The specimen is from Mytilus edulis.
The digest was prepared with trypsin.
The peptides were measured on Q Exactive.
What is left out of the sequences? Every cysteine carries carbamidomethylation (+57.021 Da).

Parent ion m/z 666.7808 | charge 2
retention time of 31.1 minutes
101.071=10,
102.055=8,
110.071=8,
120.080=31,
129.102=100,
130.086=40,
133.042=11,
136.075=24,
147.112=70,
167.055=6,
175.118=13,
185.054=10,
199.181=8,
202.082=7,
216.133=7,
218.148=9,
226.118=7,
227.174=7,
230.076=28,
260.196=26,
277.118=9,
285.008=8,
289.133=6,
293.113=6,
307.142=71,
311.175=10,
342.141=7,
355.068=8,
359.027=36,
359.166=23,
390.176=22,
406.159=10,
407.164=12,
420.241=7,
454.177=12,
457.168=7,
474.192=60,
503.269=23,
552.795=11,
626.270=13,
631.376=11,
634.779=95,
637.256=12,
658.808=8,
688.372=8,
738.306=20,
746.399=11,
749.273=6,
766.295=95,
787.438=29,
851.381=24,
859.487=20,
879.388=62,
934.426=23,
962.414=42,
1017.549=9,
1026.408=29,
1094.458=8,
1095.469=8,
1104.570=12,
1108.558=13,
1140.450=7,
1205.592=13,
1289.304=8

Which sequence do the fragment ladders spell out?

The precursor appears at m/z 666.7808 with charge 2+; its neutral mass is 1331.547 Da.

y fragments, read from the C-terminus, starting with one water and one proton (19.018):
y1 147.112: +128.094 = K
y2 307.142: +160.030 = C(+57.02)
y3 454.177: +147.035 = M(+15.99)
From: last y ion; to: whole peptide (MH+); difference: 878.38 = a gap that this step does not resolve

b ladder from the N-terminus, baseline proton = 1.007:
b(n) 359.166: +358.159 = a gap that this step does not resolve
b(n) 474.192: +115.026 = D
b(n) 637.256: +163.064 = Y
b(n) 766.295: +129.039 = E
b(n) 879.388: +113.093 = L/I
b(n) 1026.408: +147.020 = M(+15.99)
The whole peptide (MH+ - H2O) lies 288.14 above the last b ion, matching a gap (could be C(+57.02) + K, in either order)

Combined: (358.159 Da)DYELM(+15.99)CK. These steps give only the mass of each gap. L = Leu or Ile.

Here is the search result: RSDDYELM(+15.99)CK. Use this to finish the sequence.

RSD weighs 358.160, for the gap of 358.159.
Calculated mass 1331.549 Da; observed 1331.547 Da.

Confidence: 0.99
Marked peaks:
ion	m/z
y1	147.112
y2	307.142
y3	454.177
b3	359.166
b4	474.192
b5	637.256
b6	766.295
b7	879.388
b8	1026.408
y1-H2O	129.102
y1-NH3	130.086
y2-H2O	289.133
b3-NH3	342.141
b4-NH3	457.168
b6-NH3	749.273
b8-CH4SO	962.414
a6	738.306
a7	851.381
precursor-CH4SO(2+)	634.779
imm(E)	102.055
imm(C(cam))	133.042
imm(Y)	136.075